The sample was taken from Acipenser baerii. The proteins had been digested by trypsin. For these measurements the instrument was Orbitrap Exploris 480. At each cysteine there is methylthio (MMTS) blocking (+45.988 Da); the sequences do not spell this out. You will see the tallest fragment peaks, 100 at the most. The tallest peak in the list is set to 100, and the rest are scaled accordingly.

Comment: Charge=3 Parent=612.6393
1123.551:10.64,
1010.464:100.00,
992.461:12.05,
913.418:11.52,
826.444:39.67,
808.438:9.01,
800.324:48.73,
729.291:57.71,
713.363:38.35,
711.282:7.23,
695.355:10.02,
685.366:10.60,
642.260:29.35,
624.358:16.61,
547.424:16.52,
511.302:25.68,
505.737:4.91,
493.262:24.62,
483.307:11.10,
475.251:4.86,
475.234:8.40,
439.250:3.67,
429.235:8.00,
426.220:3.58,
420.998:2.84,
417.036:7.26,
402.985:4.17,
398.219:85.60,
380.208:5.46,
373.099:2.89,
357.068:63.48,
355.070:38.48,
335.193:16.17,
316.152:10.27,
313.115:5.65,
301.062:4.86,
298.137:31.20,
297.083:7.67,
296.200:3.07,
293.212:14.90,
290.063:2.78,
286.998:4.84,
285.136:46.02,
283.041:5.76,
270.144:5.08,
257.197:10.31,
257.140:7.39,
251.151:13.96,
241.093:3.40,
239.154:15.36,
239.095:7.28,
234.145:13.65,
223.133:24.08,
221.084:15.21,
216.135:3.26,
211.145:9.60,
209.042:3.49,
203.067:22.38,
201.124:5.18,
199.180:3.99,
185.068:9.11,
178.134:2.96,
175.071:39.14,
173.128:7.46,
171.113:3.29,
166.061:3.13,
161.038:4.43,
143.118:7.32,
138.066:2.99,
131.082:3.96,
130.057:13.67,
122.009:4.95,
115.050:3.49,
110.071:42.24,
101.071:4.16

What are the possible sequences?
{"DSLLFHIPLASCGTTSK": 0.99}

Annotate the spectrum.
ion	m/z
immonium H	110.071
internal-SL-CO	173.128
a2	175.071
internal-SL	201.124
b2	203.067
internal-IP	211.145
y2-H2O	216.135
y2	234.145
internal-HI	251.151
internal-FH-CO	257.140
internal-FH	285.136
b3-H2O	298.137
b3	316.152
y3	335.193
internal-LFH	398.219
b4	429.235
y5-H2O	475.251
y5	493.262
y10(2+)	505.737
internal-LLFH	511.302
y6	642.260
a6	685.366
b6-H2O	695.355
y7-H2O	711.282
b6	713.363
y7	729.291
y8	800.324
b7-H2O	808.438
b7	826.444
y9	913.418
y10-H2O	992.461
y10	1010.464
y11	1123.551

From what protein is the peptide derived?
Zona pellucida sperm-binding protein 2 (EOD39_10528, A0A662YVN6, Acipenser ruthenus), residues 458 to 474.

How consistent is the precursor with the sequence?
With a calculated m/z of 612.6392, the error comes to +0.2 ppm.

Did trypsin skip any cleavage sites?
No site was missed.